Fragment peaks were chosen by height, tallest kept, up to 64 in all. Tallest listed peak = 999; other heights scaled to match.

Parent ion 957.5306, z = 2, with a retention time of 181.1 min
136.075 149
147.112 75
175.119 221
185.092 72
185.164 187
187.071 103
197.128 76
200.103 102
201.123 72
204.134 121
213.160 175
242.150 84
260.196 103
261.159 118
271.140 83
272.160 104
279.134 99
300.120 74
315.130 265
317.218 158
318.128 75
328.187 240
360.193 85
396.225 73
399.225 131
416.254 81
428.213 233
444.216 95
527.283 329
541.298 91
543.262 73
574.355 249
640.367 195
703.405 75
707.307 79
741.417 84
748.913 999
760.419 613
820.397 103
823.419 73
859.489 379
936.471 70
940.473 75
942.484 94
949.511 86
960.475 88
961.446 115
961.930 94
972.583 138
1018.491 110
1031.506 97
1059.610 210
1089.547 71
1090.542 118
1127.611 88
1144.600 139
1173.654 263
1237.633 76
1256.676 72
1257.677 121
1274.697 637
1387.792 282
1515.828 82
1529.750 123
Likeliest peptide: LVDAQITNSIVGEGSILK(cam)
Posterior probability: 0.70
Assignments:
185.164 → a2
187.071 → DA internal
200.103 → AQ internal
201.123 → SI internal
204.134 → y1
213.160 → b2
242.150 → QI internal
315.130 → DAQ internal
317.218 → y2
328.187 → b3
399.225 → b4
428.213 → DAQI internal
527.283 → b5
574.355 → y5
640.367 → b6
703.405 → y6
741.417 → b7
760.419 → y7
859.489 → y8
942.484 → b9
972.583 → y9
1059.610 → y10
1173.654 → y11
1256.676 → y12-H2O
1257.677 → y12-NH3
1274.697 → y12
1387.792 → y13
1515.828 → y14

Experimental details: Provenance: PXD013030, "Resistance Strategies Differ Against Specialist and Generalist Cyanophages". The sample: organism: Synechococcus; treatment: uninfected. Proteins were digested with trypsin. These are HCD spectra acquired on Q Exactive.